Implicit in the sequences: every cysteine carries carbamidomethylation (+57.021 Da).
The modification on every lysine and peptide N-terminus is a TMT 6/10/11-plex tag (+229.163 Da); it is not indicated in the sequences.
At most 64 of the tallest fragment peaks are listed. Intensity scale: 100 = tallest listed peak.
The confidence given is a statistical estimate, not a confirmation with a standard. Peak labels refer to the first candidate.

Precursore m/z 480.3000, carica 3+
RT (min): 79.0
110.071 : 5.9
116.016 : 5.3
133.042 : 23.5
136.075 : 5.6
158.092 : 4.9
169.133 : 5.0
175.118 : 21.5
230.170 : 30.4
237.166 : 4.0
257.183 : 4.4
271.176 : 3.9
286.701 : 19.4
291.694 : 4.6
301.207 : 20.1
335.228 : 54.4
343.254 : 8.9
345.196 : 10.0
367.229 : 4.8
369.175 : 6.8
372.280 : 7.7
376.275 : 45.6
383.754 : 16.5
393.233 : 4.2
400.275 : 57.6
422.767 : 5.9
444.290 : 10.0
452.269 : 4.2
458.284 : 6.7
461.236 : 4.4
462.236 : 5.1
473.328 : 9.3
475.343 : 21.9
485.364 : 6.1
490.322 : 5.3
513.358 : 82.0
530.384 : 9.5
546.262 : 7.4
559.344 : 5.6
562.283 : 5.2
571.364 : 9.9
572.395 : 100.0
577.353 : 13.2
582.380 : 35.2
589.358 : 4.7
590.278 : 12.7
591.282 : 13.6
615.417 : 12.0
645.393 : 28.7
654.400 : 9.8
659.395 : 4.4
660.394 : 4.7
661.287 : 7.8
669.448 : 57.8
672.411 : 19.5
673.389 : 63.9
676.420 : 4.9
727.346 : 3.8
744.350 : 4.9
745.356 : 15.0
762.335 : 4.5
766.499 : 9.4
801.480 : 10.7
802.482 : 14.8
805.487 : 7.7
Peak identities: 133.04 immonium C(cam), 230.17 tag ion, 286.70 y3++, 301.21 b1+, 335.23 y4++, 372.28 a2+, 376.28 y1+, 383.75 y5++, 400.28 b2+, 475.34 y2+, 485.36 a3+, 513.36 b3+, 572.40 y3+, 645.39 a4+, 669.45 y4+, 673.39 b4+, 766.50 y5+
Call: AVLCPPPVK (99%)
Mods: only the fixed ones
Monoisotopic mass: 1437.8783 Da
Error: -0.1 ppm
Share of listed intensity explained: 62%
Observed mass: 1437.878 Da
Stretches of unproven order: none

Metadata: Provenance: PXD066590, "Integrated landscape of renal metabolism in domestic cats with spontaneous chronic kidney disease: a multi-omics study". The sample comes from Felis catus. Sample conditions: material: kidney cortex. Proteins were digested with trypsin. The mass spectrometer used for acquisition was Orbitrap Fusion Lumos.